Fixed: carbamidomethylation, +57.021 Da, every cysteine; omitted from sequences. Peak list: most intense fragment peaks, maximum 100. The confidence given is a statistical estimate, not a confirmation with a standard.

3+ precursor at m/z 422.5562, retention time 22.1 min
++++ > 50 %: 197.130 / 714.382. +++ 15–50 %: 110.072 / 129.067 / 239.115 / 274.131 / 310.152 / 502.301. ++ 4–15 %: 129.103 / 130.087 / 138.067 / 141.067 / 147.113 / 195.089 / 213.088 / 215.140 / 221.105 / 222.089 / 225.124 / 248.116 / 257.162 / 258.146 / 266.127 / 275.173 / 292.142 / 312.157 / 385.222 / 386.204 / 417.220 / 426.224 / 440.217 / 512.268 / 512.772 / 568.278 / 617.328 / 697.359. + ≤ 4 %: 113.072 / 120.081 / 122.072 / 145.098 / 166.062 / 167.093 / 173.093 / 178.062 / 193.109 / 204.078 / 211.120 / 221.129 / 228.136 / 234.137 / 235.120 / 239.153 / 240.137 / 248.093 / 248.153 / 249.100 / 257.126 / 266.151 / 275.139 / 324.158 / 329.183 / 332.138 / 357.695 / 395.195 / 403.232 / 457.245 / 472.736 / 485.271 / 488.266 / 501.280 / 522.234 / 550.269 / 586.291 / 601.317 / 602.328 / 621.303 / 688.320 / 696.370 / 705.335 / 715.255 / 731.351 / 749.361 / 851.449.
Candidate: ELATHPDVQQK [very strong, 99%]
PTMs: none
Precursor mass error: +4.4 ppm
Annotated peaks:
147.113	y1 +K
275.173	y2 +Q
403.232	y3 +Q
502.301	y4 +V
617.328	y5 +D
714.382	y6 +P
357.695	y6^2+
851.449	y7 +H
426.224	y7^2+
512.268	y9^2+ +AT
129.103	y1-H2O
130.087	y1-NH3
257.162	y2-H2O
258.146	y2-NH3
385.222	y3-H2O
386.204	y3-NH3
485.271	y4-NH3
696.370	y6-H2O
697.359	y6-NH3
417.220	y7-H2O^2+
225.124	b2-H2O
215.140	a2
145.098	internal AT-CO
173.093	internal AT
211.120	internal TH-CO
213.088	internal PD
221.105	internal TH-H2O
228.136	internal VQ
235.120	internal HP
239.115	internal TH
257.126	internal QQ
292.142	internal ATH-H2O
310.152	internal ATH
312.157	internal PDV
440.217	internal PDVQ
568.278	internal PDVQQ
110.072	imm H
512.772	y9^2+ isotope

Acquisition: Sample from Homo sapiens. Fragmentation: HCD.